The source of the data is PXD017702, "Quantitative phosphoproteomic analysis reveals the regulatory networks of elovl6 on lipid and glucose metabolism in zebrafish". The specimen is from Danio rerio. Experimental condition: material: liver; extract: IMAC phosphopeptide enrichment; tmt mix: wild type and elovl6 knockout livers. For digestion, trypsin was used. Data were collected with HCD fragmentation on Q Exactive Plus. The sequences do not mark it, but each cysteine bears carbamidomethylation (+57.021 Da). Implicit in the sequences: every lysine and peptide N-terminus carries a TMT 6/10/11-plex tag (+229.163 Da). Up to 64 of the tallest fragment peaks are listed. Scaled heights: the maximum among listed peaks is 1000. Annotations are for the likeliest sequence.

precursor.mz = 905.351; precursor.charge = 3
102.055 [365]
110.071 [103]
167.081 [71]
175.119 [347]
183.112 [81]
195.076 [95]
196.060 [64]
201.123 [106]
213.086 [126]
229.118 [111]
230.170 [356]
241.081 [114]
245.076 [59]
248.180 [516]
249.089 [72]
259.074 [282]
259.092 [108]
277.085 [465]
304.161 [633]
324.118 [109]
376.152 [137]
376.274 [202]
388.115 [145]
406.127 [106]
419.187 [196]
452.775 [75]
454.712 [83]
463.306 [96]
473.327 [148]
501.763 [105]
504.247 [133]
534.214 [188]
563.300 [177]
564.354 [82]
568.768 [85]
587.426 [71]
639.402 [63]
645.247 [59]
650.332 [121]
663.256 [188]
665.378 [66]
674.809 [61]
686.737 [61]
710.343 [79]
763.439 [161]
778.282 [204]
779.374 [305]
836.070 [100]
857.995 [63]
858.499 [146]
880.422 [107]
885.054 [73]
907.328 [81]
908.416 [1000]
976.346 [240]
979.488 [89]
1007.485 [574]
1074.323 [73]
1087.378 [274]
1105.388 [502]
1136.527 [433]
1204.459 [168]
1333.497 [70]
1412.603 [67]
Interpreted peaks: 102.055 -> immonium E, 175.119 -> y1, 201.123 -> int. EV-CO, 229.118 -> int. EV, 230.170 -> cleaved tag, 241.081 -> int. EE-H2O, 245.076 -> int. ED, 249.089 -> int. EM[+15.9949]-CO, 259.074 -> int. EM[+15.9949]-H2O, 259.092 -> int. EE, 277.085 -> int. EM[+15.9949], 304.161 -> y2, 376.152 -> int. VEM[+15.9949], 388.115 -> int. EM[+15.9949]E-H2O, 406.127 -> int. EM[+15.9949]E, 419.187 -> y3, 534.214 -> y4, 563.300 -> b3, 645.247 -> y5-H2O, 650.332 -> b4, 663.256 -> y5, 778.282 -> y6, 779.374 -> b5, 880.422 -> a6, 907.328 -> y7, 908.416 -> b6, 976.346 -> y8-H3PO4, 979.488 -> a7, 1007.485 -> b7, 1074.323 -> y8, 1105.388 -> y9-H3PO4, 1136.527 -> b8, 1204.459 -> y10-H3PO4, 1333.497 -> y11-H3PO4, 1412.603 -> b10
Call: FGESEEVEM[+15.9949]EVES[+79.9663]EDEDDER
Match confidence: 99%
Runners-up: nothing close
Modified residues: oxidation on M9 and phosphorylation on S13 | Elemental formula: C103[13C]4H162N24[15N]O53PS | Bond coverage: 15 of 19 | From protein: Splicing factor 3A subunit 1 isoform X1 (sf3a1, A0AC58G8E2) | Species: Danio rerio | Order not shown by the fragments: F1-E3, M9-E10, V11-E12